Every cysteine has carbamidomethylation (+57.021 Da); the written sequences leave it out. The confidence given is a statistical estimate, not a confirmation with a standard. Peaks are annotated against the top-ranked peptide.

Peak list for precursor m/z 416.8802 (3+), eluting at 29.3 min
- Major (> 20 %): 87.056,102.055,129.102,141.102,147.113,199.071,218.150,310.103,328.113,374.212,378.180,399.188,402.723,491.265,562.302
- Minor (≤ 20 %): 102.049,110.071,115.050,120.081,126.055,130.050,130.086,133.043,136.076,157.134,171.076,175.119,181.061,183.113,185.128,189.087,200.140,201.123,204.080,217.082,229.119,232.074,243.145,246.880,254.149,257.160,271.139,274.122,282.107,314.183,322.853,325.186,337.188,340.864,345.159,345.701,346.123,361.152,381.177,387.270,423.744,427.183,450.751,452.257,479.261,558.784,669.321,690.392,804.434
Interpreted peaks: 102.055 a1, 129.102 y1-H2O, 130.086 y1-NH3, 133.043 imm. C(cam), 147.113 y1, 157.134 int(AL-CO), 185.128 int(AL), 189.087 a2, 199.071 b2-H2O, 200.140 y2-H2O, 201.123 y2-NH3, 204.080 int(CA-CO), 217.082 b2, 218.150 y2, 229.119 int(EV), 232.074 int(CA), 274.122 int(LC), 314.183 int(K[+114.0429]A), 328.113 b3-H2O, 345.159 int(ALC), 346.123 b3, 361.152 y3-NH3, 378.180 y3, 402.723 y6++, 427.183 b4-H2O, 452.257 y7++, 491.265 y4, 562.302 y5, 669.321 b5-H2O, 804.434 y6
Candidates, best first:
1. ESEVK[+114.0429]ALCAK [high]
Precursor mass error: +0.6 ppm
Bond coverage: 8 of 9
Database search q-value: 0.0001
Neutral mass: 1247.619 Da
Order taken from the database: E1-S2

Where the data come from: Species: Mus musculus. Conditions of this sample: material: macrophages; treatment: lipopolysaccharide; extract: K-ε-GG ubiquitin remnant peptide enrichment. Cleaved with trypsin. Instrument = Q Exactive; fragmentation = HCD.